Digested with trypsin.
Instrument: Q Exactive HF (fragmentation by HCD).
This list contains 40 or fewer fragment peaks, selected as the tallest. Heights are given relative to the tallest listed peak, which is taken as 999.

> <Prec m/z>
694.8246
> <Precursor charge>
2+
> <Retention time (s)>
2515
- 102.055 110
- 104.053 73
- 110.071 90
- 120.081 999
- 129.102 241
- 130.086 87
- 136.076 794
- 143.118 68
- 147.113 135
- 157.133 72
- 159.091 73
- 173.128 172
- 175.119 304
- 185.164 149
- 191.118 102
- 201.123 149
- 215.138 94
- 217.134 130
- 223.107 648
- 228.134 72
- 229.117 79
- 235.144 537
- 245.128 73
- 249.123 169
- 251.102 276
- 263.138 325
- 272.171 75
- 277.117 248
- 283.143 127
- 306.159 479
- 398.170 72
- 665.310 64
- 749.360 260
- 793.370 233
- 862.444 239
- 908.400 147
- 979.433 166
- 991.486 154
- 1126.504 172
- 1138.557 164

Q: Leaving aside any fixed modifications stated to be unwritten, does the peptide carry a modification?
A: None to report.

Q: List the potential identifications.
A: VYFADGAMLDMR
Est. probability: 0.90

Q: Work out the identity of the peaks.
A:
175.119 y1+
306.159 y2+
665.310 y5+
793.370 y7+
908.400 y8+
979.433 y9+
1126.504 y10+
263.138 b2+
245.128 b2-H2O+
235.144 a2+
201.123 int LD-CO
229.117 int LD
104.053 immonium M
120.081 immonium F
136.076 immonium Y

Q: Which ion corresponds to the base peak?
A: The ion immonium F accounts for m/z 120.081: the immonium ion of phenylalanine.

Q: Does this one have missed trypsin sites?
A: No.

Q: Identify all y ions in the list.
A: y1, y2, y5, y7, y8, y9 and y10.